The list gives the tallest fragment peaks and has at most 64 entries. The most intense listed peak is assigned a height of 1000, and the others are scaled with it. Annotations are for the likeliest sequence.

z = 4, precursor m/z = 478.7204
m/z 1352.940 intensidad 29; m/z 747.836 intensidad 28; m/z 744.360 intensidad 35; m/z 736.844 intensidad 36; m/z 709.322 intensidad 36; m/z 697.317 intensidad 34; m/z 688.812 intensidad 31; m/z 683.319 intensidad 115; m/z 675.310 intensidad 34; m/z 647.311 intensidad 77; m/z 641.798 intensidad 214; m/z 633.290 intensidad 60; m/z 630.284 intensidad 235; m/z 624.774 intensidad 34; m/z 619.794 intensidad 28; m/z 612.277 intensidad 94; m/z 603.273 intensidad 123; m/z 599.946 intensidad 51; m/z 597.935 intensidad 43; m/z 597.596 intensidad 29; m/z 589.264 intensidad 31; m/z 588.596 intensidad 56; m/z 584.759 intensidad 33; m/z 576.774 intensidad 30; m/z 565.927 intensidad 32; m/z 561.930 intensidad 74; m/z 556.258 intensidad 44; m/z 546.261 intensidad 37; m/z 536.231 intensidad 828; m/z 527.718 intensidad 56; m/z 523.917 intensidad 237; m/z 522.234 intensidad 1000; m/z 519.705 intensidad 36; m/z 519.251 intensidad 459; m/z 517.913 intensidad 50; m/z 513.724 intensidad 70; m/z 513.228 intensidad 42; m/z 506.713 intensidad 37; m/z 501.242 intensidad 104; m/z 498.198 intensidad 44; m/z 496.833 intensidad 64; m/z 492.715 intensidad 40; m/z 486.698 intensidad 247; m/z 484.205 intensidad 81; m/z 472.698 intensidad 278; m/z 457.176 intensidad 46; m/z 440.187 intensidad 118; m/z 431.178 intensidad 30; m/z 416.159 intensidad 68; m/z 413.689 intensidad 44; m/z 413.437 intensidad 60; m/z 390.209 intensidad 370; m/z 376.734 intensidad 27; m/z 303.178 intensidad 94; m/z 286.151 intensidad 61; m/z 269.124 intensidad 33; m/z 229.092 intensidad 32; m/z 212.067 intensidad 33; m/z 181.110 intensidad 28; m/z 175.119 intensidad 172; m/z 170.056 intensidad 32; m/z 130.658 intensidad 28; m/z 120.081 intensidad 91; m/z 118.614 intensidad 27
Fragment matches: no assignments
Proposed peptide: no peptide assigned
Neutral mass: 1910.852 Da

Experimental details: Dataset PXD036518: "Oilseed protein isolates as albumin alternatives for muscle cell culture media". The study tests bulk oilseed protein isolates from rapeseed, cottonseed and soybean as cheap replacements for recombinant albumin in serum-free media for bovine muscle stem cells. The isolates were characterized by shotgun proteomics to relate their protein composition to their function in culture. Sample conditions: organism: Glycine max; material: soybean protein isolate; extract: alkaline extraction, acid precipitation, soluble at pH 7.2, ultrafiltration 3 kDa. The sample was digested using trypsin. Fragmentation: HCD; instrument: Orbitrap Exploris 480.